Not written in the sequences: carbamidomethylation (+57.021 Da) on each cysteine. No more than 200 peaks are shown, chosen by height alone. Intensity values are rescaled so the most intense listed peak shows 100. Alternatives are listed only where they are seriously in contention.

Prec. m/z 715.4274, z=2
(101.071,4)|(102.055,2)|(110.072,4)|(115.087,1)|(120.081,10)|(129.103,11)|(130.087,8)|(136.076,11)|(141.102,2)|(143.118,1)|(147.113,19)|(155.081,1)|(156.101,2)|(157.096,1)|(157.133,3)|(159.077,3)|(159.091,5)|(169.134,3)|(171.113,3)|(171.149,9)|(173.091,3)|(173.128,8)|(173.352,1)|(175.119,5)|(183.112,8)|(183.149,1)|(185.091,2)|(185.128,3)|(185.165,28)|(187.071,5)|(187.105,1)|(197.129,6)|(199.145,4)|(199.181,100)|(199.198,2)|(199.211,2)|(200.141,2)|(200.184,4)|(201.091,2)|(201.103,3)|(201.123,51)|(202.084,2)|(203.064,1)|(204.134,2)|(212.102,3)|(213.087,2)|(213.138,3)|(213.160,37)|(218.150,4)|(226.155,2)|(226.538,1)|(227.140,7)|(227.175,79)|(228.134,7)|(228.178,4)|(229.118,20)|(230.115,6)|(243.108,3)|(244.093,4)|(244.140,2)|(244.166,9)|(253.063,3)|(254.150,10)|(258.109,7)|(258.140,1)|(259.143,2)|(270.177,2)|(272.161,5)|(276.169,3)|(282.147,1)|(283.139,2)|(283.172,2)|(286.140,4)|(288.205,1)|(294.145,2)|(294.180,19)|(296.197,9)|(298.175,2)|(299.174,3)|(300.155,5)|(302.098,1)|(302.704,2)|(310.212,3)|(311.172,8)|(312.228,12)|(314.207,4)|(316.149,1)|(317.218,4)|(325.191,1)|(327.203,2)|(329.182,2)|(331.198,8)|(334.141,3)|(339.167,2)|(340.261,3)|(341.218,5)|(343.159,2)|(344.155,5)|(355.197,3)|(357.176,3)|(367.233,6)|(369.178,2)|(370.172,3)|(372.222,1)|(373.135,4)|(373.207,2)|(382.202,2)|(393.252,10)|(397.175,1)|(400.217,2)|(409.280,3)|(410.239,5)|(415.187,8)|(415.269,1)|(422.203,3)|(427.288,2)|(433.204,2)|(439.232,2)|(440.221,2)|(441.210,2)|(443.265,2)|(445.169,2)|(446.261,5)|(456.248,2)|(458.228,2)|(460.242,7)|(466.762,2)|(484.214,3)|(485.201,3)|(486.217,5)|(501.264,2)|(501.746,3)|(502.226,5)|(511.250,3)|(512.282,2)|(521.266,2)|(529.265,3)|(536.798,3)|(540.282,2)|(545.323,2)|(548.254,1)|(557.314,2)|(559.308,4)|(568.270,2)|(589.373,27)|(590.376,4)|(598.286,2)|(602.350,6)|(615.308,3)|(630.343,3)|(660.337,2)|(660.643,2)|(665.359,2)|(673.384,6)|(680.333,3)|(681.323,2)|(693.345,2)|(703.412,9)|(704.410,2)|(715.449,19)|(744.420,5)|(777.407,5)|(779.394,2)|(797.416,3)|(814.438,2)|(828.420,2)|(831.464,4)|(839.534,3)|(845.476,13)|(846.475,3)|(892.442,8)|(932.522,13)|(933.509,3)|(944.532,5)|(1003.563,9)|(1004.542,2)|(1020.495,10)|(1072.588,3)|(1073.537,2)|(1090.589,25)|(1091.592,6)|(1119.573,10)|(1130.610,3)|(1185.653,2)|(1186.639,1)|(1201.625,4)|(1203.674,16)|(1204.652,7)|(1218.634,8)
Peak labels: {"101.07": "immonium Q", "120.08": "immonium F", "129.10": "y1-H2O", "130.09": "y1-NH3", "147.11": "y1", "199.18": "a2", "227.18": "b2", "228.18": "b2 isotope", "254.15": "int(ISA-H2O)", "272.16": "int(ISA)", "276.17": "y2-H2O", "294.18": "y2", "296.20": "int(PVV)", "311.17": "int(NPV)", "314.21": "int(IIS)", "340.26": "b3", "344.16": "int(TQN)", "373.21": "int(ISAT)", "393.25": "y3", "409.28": "b4-H2O", "410.24": "int(NPVV)", "427.29": "b4", "439.23": "int(QNPV)", "441.21": "int(TQNP)", "443.27": "int(PVVF)", "466.76": "y8++", "536.80": "y10-H2O++", "589.37": "y5", "590.38": "y5 isotope", "602.35": "y11++", "703.41": "y6", "704.41": "y6 isotope", "814.44": "y7-NH3", "831.46": "y7", "932.52": "y8", "1003.56": "y9", "1072.59": "y10-H2O", "1090.59": "y10", "1091.59": "y10 isotope", "1185.65": "y11-H2O", "1186.64": "y11-NH3", "1203.67": "y11"}
Potential peptides:
  IIISATQNPVVFK | high, 99%
Elemental formula: C67H112N16O18 | Bonds covered: 10 of 12 | Protein: Apoptosis-linked gene 2-interacting protein X 1 (alx-1, P34552) | Position in protein: 84-96 | Organism: Caenorhabditis elegans | Precursor neutral mass: 1428.840 Da | Stretches of unproven order: P9-V10

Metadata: Species listed for the study: Caenorhabditis elegans and Homo sapiens. Digested with trypsin. Fragmentation was carried out by HCD, with Q Exactive HF as the instrument.